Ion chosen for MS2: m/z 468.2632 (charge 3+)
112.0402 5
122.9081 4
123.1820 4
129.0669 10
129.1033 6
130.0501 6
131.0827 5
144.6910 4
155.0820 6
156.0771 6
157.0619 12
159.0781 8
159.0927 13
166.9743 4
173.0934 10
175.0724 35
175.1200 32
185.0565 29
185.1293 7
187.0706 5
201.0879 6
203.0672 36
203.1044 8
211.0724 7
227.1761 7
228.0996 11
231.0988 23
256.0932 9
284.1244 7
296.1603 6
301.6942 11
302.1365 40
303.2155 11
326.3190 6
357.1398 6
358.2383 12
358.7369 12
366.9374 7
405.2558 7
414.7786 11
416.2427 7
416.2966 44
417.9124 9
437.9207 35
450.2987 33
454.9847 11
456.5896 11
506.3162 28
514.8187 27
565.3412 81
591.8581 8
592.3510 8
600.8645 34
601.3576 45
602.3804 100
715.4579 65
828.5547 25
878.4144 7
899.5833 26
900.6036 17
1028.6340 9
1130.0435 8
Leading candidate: N[Deamidated]SATEALLWLKR
Conf.: confident
Modifications: deamidation on N1; Cleavages seen: 10 of 11; Stretches of unproven order: N1-S2
Peak identities:
- 131.0827: internal SA-CO
- 155.0820: internal AT-H2O
- 159.0781: internal SA
- 159.0927: Imm-W
- 173.0934: internal AT
- 175.0724: a2
- 175.1200: y1
- 185.0565: b2-H2O
- 185.1293: internal AL
- 201.0879: internal EA
- 203.0672: b2
- 203.1044: internal TE-CO
- 227.1761: internal LL
- 231.0988: internal TE
- 256.0932: b3-H2O
- 284.1244: internal ATE-H2O
- 301.6942: y4²⁺
- 302.1365: internal ATE
- 303.2155: y2
- 357.1398: b4-H2O
- 358.2383: y5²⁺
- 414.7786: y6²⁺
- 416.2966: y3
- 450.2987: y7²⁺
- 514.8187: y8²⁺
- 565.3412: y9²⁺
- 591.8581: y10-H2O²⁺
- 592.3510: y10-NH3²⁺
- 600.8645: y10²⁺
- 602.3804: y4
- 715.4579: y5
- 828.5547: y6
- 899.5833: y7
- 1028.6340: y8

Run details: The specimen is from Homo sapiens. enzyme=trypsin. Note that fragmentation was by HCD.